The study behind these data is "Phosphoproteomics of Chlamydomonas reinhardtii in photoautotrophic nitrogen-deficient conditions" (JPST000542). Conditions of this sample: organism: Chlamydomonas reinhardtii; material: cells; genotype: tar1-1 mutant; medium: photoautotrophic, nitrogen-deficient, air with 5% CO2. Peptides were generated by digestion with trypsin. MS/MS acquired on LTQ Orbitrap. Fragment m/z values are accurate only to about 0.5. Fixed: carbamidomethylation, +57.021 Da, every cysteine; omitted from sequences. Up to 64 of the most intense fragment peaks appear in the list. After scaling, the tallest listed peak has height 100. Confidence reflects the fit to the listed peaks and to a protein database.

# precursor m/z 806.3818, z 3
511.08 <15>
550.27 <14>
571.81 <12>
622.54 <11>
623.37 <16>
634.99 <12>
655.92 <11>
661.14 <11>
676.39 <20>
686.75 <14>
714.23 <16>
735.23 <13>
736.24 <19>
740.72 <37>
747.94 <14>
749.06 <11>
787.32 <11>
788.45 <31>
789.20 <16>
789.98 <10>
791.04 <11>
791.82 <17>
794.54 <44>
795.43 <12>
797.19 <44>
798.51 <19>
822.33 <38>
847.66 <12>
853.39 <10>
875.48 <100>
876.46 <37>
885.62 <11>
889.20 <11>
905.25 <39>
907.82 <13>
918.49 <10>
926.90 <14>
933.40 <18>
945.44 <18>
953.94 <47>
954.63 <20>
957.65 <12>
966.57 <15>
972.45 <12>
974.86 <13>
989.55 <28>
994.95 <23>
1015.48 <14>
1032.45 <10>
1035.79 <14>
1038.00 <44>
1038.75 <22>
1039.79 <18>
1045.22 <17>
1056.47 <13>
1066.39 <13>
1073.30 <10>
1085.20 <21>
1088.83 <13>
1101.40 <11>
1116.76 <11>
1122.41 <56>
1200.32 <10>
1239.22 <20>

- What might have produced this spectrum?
  QLTPAPDVGNDS(ph)PAVAQDSSVIR (confidence 98%)

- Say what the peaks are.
    571.81 y11^2+
  676.39 y6
  686.75 b13^2+
  787.32 y7-NH3
  798.51 y15^2+ or b16-H2O^2+
  822.33 b8
  875.48 y8
  876.46 y8 isotope
  905.25 y17^2+ or y18-H3PO4^2+
  953.94 y18^2+
  972.45 b19^2+
  989.55 y19^2+
  1038.00 y20^2+
  1122.41 b22^2+

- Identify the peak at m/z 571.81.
  mz=571.81; ion=y11^2+; description=the last 11 residues (PAVAQDSSVIR), charge 2+

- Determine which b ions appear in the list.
  b8, b13, b19 and b22.

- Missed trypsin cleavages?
  It has none.